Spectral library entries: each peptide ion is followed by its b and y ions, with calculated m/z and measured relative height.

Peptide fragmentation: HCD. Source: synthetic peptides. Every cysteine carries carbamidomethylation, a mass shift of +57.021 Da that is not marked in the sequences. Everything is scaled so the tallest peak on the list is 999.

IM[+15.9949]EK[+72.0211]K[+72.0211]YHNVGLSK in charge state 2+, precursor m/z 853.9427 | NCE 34
147.11/378 "y1+"
234.14/999 "y2+"
261.13/559 "b2+"
347.23/184 "y3+"
390.17/277 "b3+"
404.25/774 "y4+"
503.32/307 "y5+"
559.30/43 "y9++"
590.29/158 "b4+"
602.79/42 "b8++"
617.36/562 "y6+"
659.36/186 "y10++"
680.83/70 "b10++"
723.88/204 "y11++"
737.37/42 "b11++"
754.42/657 "y7+"
790.40/84 "b5+"
797.40/260 "y12++"
917.48/861 "y8+"
1090.52/107 "b7+"
1117.60/688 "y9+"
1204.57/153 "b8+"
1303.64/87 "b9+"
1317.72/330 "y10+"
1360.66/145 "b10+"
1446.76/553 "y11+"
1473.74/56 "b11+"

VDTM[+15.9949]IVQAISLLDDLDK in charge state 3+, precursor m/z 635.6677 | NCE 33
147.11/241 "y1+"
215.10/125 "b2+"
262.14/115 "y2+"
316.15/126 "b3+"
375.22/170 "y3+"
463.19/173 "b4+"
490.25/206 "y4+"
576.27/263 "b5+"
605.28/395 "y5+"
675.34/193 "b6+"
718.36/788 "y6+"
803.40/106 "b7+"
831.45/324 "y7+"
874.43/243 "b8+"
918.48/999 "y8+"
1031.56/106 "y9+"

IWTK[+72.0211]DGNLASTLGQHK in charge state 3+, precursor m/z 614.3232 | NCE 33
147.11/104 "y1+"
284.17/331 "y2+"
300.17/297 "b2+"
301.17/58 "b4++"
342.20/57 "y6++"
358.68/19 "b5++"
385.71/82 "y7++"
401.22/52 "b3+"
412.23/65 "y3+"
421.23/32 "y8++"
444.22/45 "b7++"
469.25/458 "y4+"
500.76/51 "b8++"
536.28/24 "b9++"
563.30/23 "y11++"
582.34/297 "y5+"
683.38/328 "y6+"
716.36/57 "b5+"
720.88/77 "y13++"
770.42/999 "y7+"
771.40/478 "y14++"
841.45/650 "y8+"
864.44/80 "y15++"
887.43/268 "b7+"
954.54/123 "y9+"
1000.51/58 "b8+"
1068.58/69 "y10+"
1125.60/158 "y11+"
1240.63/321 "y12+"

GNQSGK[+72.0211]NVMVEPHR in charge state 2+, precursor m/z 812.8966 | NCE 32
172.07/137 "b2+"
175.12/368 "y1+"
300.13/83 "b3+"
312.18/29 "y2+"
387.16/77 "b4+"
409.23/999 "y3+"
429.21/13 "b8++"
444.18/30 "b5+"
538.27/448 "y4+"
591.31/114 "y9++"
637.34/224 "y5+"
644.30/9 "b6+"
758.34/12 "b7+"
768.38/341 "y6+"
867.45/418 "y7+"
981.49/280 "y8+"
1087.52/66 "b10+"
1181.61/156 "y9+"
1238.63/298 "y10+"
1313.62/16 "b12+"
1325.66/255 "y11+"
1450.67/32 "b13+"

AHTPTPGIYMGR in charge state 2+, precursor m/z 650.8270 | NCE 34
175.12/96 "y1+"
209.10/725 "b2+"
232.14/11 "y2+"
310.15/321 "b3+"
363.18/9 "y3+"
397.20/43 "y7++"
447.73/7 "y8++"
496.26/6 "y9++"
526.24/25 "y4+"
546.78/10 "y10++"
615.31/4 "y11++"
639.33/9 "y5+"
696.35/32 "y6+"
793.40/189 "y7+"
894.45/48 "y8+"
991.50/999 "y9+"
1092.55/294 "y10+"

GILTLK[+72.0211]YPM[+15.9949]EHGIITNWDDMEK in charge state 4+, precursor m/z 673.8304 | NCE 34
147.11/999 "y1+"
171.11/337 "b2+"
276.16/166 "y2+"
407.20/423 "y3+"
522.22/454 "y4+"
578.92/148 "y14+++"
637.25/670 "y5+"
823.33/905 "y6+"
867.88/572 "y14++"
937.37/527 "y7+"
1038.42/615 "y8+"

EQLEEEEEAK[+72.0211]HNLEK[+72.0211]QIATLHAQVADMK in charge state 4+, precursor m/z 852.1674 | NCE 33
147.11/377 "y1+"
258.11/737 "b2+"
278.15/999 "y2+"
371.19/119 "b3+"
393.18/85 "y3+"
450.22/191 "y8++"
464.22/168 "y4+"
506.77/89 "y9++"
557.29/134 "y10++"
563.29/72 "y5+"
592.81/149 "y11++"
649.35/151 "y12++"
691.34/114 "y6+"
713.38/94 "y13++"
741.35/115 "b17+++"
762.38/485 "y7+"
813.44/83 "y14++"
836.41/84 "b20+++"
877.96/75 "y15++"
899.44/716 "y8+"
926.46/136 "y23+++"
934.50/57 "y16++"
969.48/170 "y24+++"
991.52/185 "y17++"
1012.52/250 "y9+"
1050.19/74 "y26+++"
1060.05/243 "y18++"
1113.57/410 "y10+"
1160.11/73 "y19++"
1184.61/620 "y11+"
1297.69/235 "y12+"